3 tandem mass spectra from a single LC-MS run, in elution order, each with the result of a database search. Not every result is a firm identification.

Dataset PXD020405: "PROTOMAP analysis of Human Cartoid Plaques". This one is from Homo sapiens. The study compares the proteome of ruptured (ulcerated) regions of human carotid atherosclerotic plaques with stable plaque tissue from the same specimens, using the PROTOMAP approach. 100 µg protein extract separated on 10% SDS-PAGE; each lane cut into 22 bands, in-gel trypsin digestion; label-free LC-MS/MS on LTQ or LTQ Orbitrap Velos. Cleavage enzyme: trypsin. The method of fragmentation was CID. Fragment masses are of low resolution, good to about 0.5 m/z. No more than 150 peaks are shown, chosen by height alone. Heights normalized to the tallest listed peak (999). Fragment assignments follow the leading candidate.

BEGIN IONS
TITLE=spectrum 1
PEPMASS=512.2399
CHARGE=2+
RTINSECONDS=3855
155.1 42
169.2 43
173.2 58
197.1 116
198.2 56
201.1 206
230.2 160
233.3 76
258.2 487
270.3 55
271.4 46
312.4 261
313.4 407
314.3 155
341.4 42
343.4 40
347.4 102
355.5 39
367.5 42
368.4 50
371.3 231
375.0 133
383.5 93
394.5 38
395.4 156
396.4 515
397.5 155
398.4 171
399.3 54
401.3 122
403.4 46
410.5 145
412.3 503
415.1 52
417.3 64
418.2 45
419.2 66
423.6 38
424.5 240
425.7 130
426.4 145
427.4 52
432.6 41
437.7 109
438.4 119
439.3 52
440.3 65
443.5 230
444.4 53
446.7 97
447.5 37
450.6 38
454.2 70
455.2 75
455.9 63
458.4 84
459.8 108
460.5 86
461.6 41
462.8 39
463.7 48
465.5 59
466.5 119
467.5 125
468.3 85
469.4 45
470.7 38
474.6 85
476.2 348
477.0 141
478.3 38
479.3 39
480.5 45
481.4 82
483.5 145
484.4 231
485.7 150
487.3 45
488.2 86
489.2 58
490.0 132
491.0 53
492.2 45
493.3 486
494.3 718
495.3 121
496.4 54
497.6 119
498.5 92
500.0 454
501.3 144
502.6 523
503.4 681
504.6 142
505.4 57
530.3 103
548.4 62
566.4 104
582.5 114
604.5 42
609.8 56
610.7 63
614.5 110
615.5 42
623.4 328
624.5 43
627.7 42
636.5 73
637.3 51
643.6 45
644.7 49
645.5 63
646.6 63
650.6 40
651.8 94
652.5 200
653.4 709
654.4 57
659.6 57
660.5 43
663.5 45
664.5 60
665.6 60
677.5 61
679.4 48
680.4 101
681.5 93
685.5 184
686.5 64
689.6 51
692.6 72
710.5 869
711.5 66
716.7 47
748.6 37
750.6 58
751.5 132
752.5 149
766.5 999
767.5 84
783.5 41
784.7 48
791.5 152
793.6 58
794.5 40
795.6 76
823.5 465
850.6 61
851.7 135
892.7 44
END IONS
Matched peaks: 173.2: a2, 201.1: b2, 312.4: y4++, 347.4: y2, 401.3: b4, 412.3: y6++, 476.2: y3, 477.0: y3 isotope, 503.4: p-H2O++, 530.3: b5-H2O, 548.4: b5, 623.4: y4, 624.5: y4 isotope, 677.5: b6, 710.5: y5, 711.5: y5 isotope, 823.5: y6
Proposed peptide: AEISFED(+57.02)R
Confidence in the match: 0.65
Alternative assignments: AEISFE(+57.02)DR (0.05)
The fragments leave the site open.

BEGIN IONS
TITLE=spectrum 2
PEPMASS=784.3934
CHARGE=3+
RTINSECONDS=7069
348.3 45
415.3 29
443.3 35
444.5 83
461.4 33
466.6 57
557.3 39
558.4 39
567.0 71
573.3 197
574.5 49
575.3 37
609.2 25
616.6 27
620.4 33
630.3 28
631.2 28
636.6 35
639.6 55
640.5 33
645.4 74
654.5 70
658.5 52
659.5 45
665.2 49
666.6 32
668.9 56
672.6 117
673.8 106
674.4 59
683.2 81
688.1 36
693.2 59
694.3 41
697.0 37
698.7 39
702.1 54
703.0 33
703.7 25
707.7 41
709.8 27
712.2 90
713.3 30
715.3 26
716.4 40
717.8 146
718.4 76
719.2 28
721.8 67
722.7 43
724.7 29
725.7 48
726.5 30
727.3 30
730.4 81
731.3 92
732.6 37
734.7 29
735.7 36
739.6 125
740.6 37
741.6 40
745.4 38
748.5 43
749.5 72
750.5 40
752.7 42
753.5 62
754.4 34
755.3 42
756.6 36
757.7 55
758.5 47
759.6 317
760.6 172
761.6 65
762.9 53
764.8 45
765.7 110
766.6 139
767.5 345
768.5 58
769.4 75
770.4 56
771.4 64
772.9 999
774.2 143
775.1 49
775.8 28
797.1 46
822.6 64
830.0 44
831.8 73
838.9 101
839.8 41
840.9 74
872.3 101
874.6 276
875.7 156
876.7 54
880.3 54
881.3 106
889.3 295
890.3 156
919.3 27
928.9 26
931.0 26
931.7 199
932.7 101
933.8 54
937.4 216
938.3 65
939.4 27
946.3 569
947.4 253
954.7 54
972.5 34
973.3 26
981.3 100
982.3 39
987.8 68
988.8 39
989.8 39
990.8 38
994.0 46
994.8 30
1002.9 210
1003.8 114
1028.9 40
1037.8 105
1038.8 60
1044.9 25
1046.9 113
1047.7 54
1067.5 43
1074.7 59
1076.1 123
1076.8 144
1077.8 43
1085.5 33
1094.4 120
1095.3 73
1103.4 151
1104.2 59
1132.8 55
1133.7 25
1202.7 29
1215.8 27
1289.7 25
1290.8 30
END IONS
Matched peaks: 348.3: b3, 444.5: y4, 461.4: b4, 573.3: y5, 574.5: y5 isotope, 672.6: y6, 683.2: b12++, 730.4: b13-H2O++, 739.6: b13++, 759.6: y7, 760.6: y7 isotope, 774.2: y14++, 838.9: y15++, 874.6: y8, 875.7: y8 isotope, 889.3: y16++, 946.3: y17++, 1002.9: y18++, 1037.8: b19-H2O++, 1046.9: b19++, 1074.7: y10, 1076.1: y19++, 1103.4: b20++
Proposed peptide: EAFLNTEDKGD(+57.02)SLDSVEALIK
Confidence in the match: 0.30
Alternative assignments: EAFLNTED(+57.02)KGDSLDSVEALIK (0.25); EAFLNTE(+57.02)DKGDSLDSVEALIK (0.10); EAFLNTEDK(+57.02)GDSLDSVEALIK (0.05)
The fragments leave the site open.

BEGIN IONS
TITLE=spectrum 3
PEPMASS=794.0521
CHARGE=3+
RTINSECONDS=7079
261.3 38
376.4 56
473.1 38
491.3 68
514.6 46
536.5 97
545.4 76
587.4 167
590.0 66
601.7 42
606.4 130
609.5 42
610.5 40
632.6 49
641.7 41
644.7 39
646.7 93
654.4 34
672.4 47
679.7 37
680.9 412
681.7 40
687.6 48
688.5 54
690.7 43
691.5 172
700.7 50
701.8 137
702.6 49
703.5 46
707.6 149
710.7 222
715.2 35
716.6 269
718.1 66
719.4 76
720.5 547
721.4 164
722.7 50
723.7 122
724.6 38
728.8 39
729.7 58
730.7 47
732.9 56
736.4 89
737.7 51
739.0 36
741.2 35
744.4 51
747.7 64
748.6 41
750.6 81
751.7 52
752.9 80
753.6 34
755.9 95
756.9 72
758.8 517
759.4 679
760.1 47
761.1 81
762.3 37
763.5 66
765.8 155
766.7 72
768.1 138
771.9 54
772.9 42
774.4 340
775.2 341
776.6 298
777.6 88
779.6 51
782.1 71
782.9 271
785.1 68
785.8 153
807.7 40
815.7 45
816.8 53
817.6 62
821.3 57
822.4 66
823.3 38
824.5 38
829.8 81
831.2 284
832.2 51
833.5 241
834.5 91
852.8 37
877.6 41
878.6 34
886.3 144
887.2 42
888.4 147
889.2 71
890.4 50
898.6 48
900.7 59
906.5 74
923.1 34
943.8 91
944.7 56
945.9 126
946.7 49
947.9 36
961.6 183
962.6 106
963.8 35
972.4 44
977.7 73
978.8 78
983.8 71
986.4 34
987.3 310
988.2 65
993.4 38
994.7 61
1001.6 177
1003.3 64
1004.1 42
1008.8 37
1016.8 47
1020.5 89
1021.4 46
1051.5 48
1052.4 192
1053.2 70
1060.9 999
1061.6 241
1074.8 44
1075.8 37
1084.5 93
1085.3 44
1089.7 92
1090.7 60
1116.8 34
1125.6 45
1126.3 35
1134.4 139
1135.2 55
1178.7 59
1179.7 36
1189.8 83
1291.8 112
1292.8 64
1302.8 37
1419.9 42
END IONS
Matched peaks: no ion series assigned
Proposed peptide: unassigned